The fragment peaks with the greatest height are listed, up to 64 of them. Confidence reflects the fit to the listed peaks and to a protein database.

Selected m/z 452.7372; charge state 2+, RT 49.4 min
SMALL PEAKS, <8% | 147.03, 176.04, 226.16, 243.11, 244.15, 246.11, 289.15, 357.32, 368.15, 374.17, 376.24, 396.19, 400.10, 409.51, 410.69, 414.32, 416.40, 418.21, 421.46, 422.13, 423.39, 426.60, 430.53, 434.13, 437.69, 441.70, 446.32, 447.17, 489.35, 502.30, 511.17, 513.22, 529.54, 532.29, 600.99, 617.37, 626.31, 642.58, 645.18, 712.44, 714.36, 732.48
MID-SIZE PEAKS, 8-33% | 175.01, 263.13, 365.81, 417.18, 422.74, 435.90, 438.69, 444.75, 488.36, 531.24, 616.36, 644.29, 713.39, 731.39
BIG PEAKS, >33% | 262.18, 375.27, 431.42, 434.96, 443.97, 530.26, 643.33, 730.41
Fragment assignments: 147.03 = a1+, 175.01 = b1+ or y1+, 262.18 = y2+, 289.15 = b2+, 365.81 = y6++, 375.27 = y3+, 376.24 = y3+ iso1, 400.10 = b3-NH3+, 417.18 = b3+, 418.21 = b3+ iso1, 443.97 = parent-H2O++, 488.36 = y4+, 489.35 = y4+ iso1, 513.22 = b4-NH3+, 530.26 = b4+, 531.24 = b4+ iso1, 616.36 = y5+, 617.37 = y5+ iso1, 626.31 = b5-NH3+, 643.33 = b5+, 644.29 = b5+ iso1, 713.39 = b6-NH3+ or y6-NH3+, 730.41 = y6+, 731.39 = y6+ iso1
Peptide call: (carb)-MNQLLSR
Est. probability: 90%
Alternative assignments: none in contention
Elemental formula: C36H65N13O12S
Precursor error: +0.2 ppm
Matched intensity: 71%
Backbone bonds with an ion: 5 of 6
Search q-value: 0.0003
Protein's organism: Mus musculus
Precursor neutral mass: 903.460 Da
Residues the ladder does not order: S6-R7

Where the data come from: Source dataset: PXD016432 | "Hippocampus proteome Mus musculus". Origin (species): Mus musculus. Protease used: trypsin. Spectra were acquired by CID fragmentation; the instrument was Orbitrap Fusion ETD. The fragment scans are low resolution (about ±0.5 m/z).